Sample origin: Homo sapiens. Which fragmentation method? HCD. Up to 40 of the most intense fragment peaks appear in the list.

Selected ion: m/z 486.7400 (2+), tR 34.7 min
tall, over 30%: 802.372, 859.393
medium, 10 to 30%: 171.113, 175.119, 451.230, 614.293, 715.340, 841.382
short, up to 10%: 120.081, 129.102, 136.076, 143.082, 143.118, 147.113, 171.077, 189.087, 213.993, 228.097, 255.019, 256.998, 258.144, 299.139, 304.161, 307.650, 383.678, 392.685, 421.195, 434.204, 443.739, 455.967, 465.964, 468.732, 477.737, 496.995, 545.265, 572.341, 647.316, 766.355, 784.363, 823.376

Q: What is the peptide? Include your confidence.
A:
#1 IGSTYFER: 0.90

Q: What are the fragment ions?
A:
175.12 → y1
304.16 → y2
451.23 → y3
614.29 → y4
307.65 → y4 2+
715.34 → y5
802.37 → y6
859.39 → y7
171.11 → b2
258.14 → b3
434.20 → y3-NH3
299.14 → y4-NH3 2+
784.36 → y6-H2O
392.69 → y6-H2O 2+
841.38 → y7-H2O
421.20 → y7-H2O 2+
143.12 → a2
477.74 → precursor-H2O 2+
171.08 → int ST-H2O
189.09 → int ST
120.08 → imm. F
136.08 → imm. Y

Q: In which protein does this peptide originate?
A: NEDD8-conjugating enzyme Ubc12 (UBE2M, P61081), residues 173 to 180.

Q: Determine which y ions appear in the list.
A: y1, y2, y3, y4, y5, y6 and y7.

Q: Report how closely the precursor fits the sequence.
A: The error is -6.0 ppm, given a calculated m/z of 486.7429.